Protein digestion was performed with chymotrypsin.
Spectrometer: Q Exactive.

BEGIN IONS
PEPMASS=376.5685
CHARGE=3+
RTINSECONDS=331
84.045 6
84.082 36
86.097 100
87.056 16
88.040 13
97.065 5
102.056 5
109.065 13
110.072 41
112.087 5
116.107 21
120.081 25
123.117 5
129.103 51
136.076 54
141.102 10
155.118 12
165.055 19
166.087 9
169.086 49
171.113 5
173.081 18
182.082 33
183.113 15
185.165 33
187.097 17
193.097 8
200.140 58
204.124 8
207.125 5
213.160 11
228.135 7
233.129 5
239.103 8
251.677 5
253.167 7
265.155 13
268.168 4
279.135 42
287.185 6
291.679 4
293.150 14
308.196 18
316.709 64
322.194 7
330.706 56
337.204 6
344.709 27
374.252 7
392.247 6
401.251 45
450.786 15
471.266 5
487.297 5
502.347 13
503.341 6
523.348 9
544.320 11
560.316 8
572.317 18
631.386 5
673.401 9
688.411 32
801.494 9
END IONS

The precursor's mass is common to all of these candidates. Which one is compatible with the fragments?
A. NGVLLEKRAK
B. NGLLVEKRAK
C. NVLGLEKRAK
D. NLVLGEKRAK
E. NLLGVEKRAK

D fits best.

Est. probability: 99%
Annotation: y(3) 374.252, y(4) 502.347, y(4)^2+ 251.677, y(5) 631.386, y(6) 688.411, y(6)^2+ 344.709, y(7) 801.494, y(7)^2+ 401.251, y(8)^2+ 450.786, b(2) 228.135, y(1)-H2O 129.103, y(7)-H2O^2+ 392.247, a(1) 87.056, a(2) 200.140, GEKR internal 471.266, imm E-H2O 84.045, imm K-NH3 84.082, imm L/I 86.097, imm E 102.056, imm R-NH3 112.087